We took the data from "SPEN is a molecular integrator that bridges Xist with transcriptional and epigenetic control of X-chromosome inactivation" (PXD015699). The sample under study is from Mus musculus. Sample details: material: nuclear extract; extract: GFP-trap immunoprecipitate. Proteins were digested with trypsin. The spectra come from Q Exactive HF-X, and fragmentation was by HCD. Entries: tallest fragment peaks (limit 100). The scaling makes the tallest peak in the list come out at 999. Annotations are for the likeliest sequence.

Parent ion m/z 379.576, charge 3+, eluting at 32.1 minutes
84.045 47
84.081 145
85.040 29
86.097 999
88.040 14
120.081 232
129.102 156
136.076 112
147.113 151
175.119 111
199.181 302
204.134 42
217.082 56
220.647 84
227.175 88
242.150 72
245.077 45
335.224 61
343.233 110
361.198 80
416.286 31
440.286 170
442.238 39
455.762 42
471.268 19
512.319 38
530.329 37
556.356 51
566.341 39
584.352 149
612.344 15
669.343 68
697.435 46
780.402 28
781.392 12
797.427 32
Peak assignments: 84.081: imm(K-NH3), 86.097: imm(L/I), 129.102: y1-H2O, 147.113: y1, 199.181: a2, 220.647: y4^2, 227.175: b2, 343.233: y3, 440.286: y4, 512.319: y10^2, 556.356: a6, 566.341: b6-H2O, 584.352: b6, 697.435: b7
Assignment: LIRGGSLPPVK
ID confidence: 99%
Other possibilities: none
Modified residues: none | Formula: C52H93N15O13 | Theoretical neutral mass: 1135.7077 Da | Matched intensity: 67% | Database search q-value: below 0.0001 | Measured neutral mass: 1135.706 Da